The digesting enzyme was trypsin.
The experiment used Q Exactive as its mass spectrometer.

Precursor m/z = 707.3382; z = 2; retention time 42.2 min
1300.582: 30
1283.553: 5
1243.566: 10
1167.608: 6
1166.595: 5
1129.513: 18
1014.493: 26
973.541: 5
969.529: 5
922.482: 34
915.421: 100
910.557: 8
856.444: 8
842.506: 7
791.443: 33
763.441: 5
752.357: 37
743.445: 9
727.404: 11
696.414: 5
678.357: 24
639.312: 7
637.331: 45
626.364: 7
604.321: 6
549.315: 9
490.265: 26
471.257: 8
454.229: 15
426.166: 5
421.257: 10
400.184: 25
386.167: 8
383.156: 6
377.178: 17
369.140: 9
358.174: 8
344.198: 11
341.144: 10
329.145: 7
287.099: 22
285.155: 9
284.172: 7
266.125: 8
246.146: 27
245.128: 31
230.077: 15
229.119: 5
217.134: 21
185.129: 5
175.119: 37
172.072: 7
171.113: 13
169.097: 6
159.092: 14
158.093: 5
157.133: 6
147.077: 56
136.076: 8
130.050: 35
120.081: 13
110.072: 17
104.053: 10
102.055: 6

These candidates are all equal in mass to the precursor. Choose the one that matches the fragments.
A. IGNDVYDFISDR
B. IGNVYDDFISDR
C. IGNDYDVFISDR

The answer is A. b and y ions matched to peaks: 13 for A, 10 for B and 11 for C.

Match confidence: 0.99
Identified fragments: 915.421 -> y7, 637.331 -> y5, 752.357 -> y6, 175.119 -> y1, 1300.582 -> y11, 1014.493 -> y8, 490.265 -> y4, 400.184 -> b4, 287.099 -> int(GND), 1129.513 -> y9, 377.178 -> y3, 230.077 -> int(ND), 120.081 -> F immonium, 171.113 -> b2, 1243.566 -> y10, 285.155 -> b3, 386.167 -> int(GNDV), 136.076 -> Y immonium, 172.072 -> int(GN), 329.145 -> int(NDV), 383.156 -> b4-NH3, 426.166 -> int(YDF), 1283.553 -> y11-NH3, 158.093 -> y1-NH3